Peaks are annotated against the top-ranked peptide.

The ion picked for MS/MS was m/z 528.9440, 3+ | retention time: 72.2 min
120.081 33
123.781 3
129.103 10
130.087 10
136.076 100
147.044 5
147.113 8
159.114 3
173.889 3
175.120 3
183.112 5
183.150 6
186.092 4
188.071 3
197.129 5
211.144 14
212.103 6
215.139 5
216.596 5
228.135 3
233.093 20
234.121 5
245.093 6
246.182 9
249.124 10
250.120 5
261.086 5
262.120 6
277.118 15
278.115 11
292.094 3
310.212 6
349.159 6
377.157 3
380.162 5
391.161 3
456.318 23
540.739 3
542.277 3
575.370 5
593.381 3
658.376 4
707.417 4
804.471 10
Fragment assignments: F immonium 120.081, y1-H2O+ 129.103, y1-NH3+ 130.087, Y immonium 136.076, y1+ 147.113, internal PL-CO 183.150, internal PL 211.144, internal NP 212.103, internal LN 228.135, y2+ 246.182, internal FE-CO 249.124, a2+ 250.120, b2-NH3+ 261.086, internal NF 262.120, internal FE 277.118, b2+ 278.115, internal PLV 310.212, internal NFE 391.161, y4+ 456.318, y5+ 593.381, y6+ 707.417, y7+ 804.471
ID: YNFELNPNHPLVK
Match confidence: 0.99
PTMs: none
Molecular formula: C74H109N19O20
Precursor error: +0.3 ppm
Bond coverage: 7 of 12
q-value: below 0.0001
Protein match: Chaperone protein HtpG (htpG, B4F1Q3)
Position in protein: 567-579
Neutral mass: 1583.810 Da

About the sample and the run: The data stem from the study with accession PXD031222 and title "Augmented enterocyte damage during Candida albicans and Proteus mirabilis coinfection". Species listed for the study: Candida albicans and Proteus mirabilis HI4320. Conditions of this sample: strain: HI4320; medium: KBM cell culture medium; treatment: none (unconditioned medium); time: 5 h. Cleaved with trypsin. The data come from Q Exactive HF.